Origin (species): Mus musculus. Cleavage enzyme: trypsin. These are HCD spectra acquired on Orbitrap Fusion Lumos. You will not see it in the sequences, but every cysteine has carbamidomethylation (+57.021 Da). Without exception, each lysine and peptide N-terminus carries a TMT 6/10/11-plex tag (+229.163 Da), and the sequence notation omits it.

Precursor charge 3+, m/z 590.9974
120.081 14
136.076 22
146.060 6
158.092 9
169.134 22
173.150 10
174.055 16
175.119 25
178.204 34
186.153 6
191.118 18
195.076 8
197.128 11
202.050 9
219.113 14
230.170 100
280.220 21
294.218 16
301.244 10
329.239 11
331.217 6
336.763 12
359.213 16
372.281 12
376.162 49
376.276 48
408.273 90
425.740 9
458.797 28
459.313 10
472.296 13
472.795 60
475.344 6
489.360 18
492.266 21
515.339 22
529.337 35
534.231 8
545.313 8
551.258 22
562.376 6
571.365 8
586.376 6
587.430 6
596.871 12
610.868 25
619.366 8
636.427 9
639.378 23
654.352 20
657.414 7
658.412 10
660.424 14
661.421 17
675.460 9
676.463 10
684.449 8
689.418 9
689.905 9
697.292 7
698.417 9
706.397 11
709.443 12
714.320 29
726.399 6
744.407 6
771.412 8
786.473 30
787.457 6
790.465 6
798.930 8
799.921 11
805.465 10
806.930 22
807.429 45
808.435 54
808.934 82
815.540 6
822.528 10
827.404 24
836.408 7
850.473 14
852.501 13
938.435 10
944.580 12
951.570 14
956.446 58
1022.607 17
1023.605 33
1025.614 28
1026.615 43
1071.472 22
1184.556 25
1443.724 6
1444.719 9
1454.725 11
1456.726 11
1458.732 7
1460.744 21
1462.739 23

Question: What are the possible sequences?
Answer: KLDELYGTW(diox)R
Match confidence: 90%
Close rivals: none close

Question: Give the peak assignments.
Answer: 136.08: immonium Y, 158.09: y1-NH3, 175.12: y1, 230.17: cleaved tag, 294.22: b1^2, 376.16: y2-NH3, 408.27: b3^2, 472.80: b4^2, 529.34: b5^2, 534.23: y4-NH3, 551.26: y4, 587.43: b1, 610.87: b6^2, 639.38: b7^2, 689.91: b8^2, 697.29: y5-NH3, 714.32: y5, 798.93: b9^2, 815.54: b3, 827.40: y6, 938.44: y7-H2O, 944.58: b4, 956.45: y7, 1071.47: y8, 1184.56: y9

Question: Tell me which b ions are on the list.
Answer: b1, b3, b4, b5, b6, b7, b8 and b9.